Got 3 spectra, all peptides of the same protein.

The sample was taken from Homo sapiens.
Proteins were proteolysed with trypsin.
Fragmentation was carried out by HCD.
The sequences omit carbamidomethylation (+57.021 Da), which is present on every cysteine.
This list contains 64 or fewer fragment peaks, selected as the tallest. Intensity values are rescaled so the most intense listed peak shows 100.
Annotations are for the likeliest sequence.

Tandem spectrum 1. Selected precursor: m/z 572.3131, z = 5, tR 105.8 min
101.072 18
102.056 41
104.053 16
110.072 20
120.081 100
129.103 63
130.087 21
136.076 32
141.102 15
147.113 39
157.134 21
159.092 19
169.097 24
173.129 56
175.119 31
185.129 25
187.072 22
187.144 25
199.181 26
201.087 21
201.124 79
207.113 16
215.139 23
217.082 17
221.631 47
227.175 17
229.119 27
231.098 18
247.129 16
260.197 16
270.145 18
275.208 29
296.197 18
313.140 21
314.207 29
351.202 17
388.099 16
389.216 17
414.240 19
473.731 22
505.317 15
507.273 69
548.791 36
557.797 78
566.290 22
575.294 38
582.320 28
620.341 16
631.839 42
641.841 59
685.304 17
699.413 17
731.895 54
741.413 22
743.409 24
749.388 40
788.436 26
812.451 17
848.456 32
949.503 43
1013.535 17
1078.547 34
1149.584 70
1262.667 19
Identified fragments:
147.113 y1 +K
275.208 y2 +K
505.317 y4 +MV
620.341 y5 +D
749.388 y6 +E
848.456 y7 +V
949.503 y8 +T
1078.547 y9 +E
1149.584 y10 +A
575.294 y10²⁺
1262.667 y11 +I
631.839 y11²⁺
731.895 y13²⁺ +SL
788.436 y14²⁺ +L
699.413 b6
414.240 b7²⁺ +Q
1013.535 b9 +AD
507.273 b9²⁺
557.797 b10²⁺ +T
641.841 b12²⁺ +PA
129.103 y1-H2O
130.087 y1-NH3
566.290 y10-H2O²⁺
548.791 b10-H2O²⁺
141.102 int(PA-CO)
157.134 int(AL-CO)
169.097 int(PA)
173.129 int(LS-CO)
185.129 int(AL)
187.072 int(AD)
187.144 int(TI-CO)
199.181 int(LI-CO)
201.087 int(AE)
201.124 int(LS)
215.139 int(TI)
217.082 int(DT)
227.175 int(LI)
229.119 int(VE)
231.098 int(ET)
270.145 int(TPA)
296.197 int(LSL-H2O)
314.207 int(LSL)
101.072 immonium Q
102.056 immonium E
104.053 immonium M
Suggested sequence: RKAETIQADTPALSLIAETVEDMVKK 99%

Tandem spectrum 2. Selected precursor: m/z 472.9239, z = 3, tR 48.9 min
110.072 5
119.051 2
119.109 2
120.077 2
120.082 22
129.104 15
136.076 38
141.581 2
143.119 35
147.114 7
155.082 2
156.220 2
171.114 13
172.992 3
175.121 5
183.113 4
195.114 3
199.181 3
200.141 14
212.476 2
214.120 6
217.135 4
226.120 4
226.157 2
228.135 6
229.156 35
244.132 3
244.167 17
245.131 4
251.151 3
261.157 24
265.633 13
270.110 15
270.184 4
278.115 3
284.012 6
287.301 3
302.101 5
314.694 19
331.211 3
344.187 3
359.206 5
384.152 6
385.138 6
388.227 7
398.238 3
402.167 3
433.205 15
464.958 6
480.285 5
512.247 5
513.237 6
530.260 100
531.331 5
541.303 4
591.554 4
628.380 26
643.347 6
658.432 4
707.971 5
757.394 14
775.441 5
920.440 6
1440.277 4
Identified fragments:
147.114 y1 +K
261.157 y2 +N
433.205 y4 +GD
530.260 y5 +P
265.633 y5²⁺
643.347 y6 +L
757.394 y7 +N
920.440 y8 +Y
171.114 b2 +GL
270.184 b3 +V
129.104 y1-H2O
244.132 y2-NH3
512.247 y5-H2O
513.237 y5-NH3
480.285 b5-NH3
143.119 a2
155.082 int(PG)
200.141 int(NL-CO)
214.120 int(VN)
228.135 int(NL)
270.110 int(PGD)
278.115 int(YN)
384.152 int(PGDN)
136.076 immonium Y
Suggested sequence: GLVNLYNLPGDNK 99%

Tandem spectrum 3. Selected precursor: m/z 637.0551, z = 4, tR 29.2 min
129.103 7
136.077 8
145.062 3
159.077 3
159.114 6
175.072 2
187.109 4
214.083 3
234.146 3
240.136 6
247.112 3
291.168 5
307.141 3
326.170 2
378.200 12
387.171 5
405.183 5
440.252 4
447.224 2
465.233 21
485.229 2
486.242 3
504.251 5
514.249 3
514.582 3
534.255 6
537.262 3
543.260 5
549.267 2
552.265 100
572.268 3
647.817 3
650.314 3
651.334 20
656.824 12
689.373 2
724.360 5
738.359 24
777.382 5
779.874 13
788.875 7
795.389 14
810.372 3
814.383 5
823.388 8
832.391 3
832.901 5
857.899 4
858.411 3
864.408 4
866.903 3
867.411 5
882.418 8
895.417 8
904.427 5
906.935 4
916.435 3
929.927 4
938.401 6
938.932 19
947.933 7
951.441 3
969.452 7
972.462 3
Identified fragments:
234.146 y2 +SK
291.168 y3 +G
378.200 y4 +S
465.233 y5 +S
552.265 y6 +S
651.334 y7 +V
326.170 y7²⁺
738.359 y8 +S
795.389 y9 +G
882.418 y10 +S
969.452 y11 +S
485.229 y11²⁺
159.077 b2 +GT
405.183 b4 +VM(+15.99)
504.251 b5 +V
689.373 b7 +GK
656.824 b13²⁺
788.875 b15²⁺ +YT
832.391 b16²⁺ +S
904.427 b18²⁺ +SG
947.933 b19²⁺ +S
129.103 y1-H2O
447.224 y5-H2O
534.255 y6-H2O
777.382 y9-H2O
864.408 y10-H2O
951.441 y11-H2O
240.136 b3-H2O
387.171 b4-H2O
440.252 b5-CH4SO
486.242 b5-H2O
543.260 b6-H2O
647.817 b13-H2O²⁺
779.874 b15-H2O²⁺
823.388 b16-H2O²⁺
866.903 b17-H2O²⁺
895.417 b18-H2O²⁺
938.932 b19-H2O²⁺
145.062 int(SG)
159.114 int(SV-CO)
175.072 int(SS)
187.109 int(SV)
247.112 int(VM(+15.99))
136.077 immonium Y
867.411 b17-H2O²⁺ M+1
Suggested sequence: GTVM(+15.99)VGKPSSHSQYTSSGSVSSSGSK 99%

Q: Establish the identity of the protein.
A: Mediator of RNA polymerase II transcription subunit 1 (MED1, Q15648).